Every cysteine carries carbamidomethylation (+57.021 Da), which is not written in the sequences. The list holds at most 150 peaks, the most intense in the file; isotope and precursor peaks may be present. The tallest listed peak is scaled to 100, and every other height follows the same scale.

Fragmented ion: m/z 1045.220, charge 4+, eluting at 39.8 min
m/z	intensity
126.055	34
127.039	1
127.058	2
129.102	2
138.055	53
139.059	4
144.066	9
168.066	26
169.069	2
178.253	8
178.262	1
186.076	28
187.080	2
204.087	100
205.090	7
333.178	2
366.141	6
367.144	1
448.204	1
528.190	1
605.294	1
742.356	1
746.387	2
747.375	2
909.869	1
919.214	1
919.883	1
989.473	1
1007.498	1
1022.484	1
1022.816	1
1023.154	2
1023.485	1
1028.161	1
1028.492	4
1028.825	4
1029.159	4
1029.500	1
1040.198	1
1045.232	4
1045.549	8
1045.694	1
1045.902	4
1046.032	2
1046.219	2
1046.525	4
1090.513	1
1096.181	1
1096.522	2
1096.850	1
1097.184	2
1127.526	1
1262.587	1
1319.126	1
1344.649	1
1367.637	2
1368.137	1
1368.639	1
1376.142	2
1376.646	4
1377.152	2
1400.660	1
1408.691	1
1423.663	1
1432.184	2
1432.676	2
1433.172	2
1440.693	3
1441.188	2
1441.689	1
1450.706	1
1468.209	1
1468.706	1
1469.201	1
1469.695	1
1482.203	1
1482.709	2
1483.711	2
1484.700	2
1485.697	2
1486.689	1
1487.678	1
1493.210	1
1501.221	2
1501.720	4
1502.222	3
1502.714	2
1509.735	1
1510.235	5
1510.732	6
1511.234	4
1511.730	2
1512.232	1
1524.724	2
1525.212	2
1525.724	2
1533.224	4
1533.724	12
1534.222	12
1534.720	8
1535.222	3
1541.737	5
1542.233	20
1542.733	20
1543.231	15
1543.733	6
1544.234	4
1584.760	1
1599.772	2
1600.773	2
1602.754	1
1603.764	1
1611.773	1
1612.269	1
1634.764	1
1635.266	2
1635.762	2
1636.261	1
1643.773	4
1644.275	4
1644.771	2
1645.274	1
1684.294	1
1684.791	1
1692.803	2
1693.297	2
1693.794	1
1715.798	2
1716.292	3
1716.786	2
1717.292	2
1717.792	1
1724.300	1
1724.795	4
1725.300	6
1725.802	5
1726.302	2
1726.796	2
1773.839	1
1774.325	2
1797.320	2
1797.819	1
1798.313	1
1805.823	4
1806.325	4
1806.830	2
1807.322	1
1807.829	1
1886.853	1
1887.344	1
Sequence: QFN[Glycan:HexNAc4Hex3]STFRSVSELPIM[Oxidation]HQDWLNGKE
Reliability: 0.90
Chemical formula: C177H273N39O75S; Bonds covered: 4 of 23; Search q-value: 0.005; Neutral mass: 4176.851 Da; Stretches of unproven order: Q1-L12, I14-D18, W19-N21, G22-E24
Marked peaks:
204.09: ox HexNAc
138.06: ox HexNAc fragment
186.08: ox HexNAc-H2O
168.07: ox HexNAc-2H2O
144.07: ox HexNAc fragment
205.09: ox HexNAc M+1
1725.30: Y3^2 M+2
366.14: ox HexHexNAc
1725.80: Y3^2 M+3
1541.74: Y1^2
1724.80: Y3^2 M+1
1028.83: Y1^3 M+2
1028.49: Y1^3 M+1
1029.16: Y1^3 M+3
139.06: ox HexNAc fragment M+1
187.08: ox HexNAc-H2O M+1
747.38: b(13)^2
1483.71: y(12)
333.18: y(3)
746.39: y(6)
169.07: ox HexNAc-2H2O M+1
1028.16: Y1^3
1724.30: Y3^2
528.19: ox Hex2HexNAc
367.14: ox HexHexNAc M+1

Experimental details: Source species: Homo sapiens. Sample conditions: material: cell lysate affinity pull-down; extract: anti-HA pull-down. Cleavage enzyme: Glu-C. Acquisition: HCD on Orbitrap Fusion Lumos.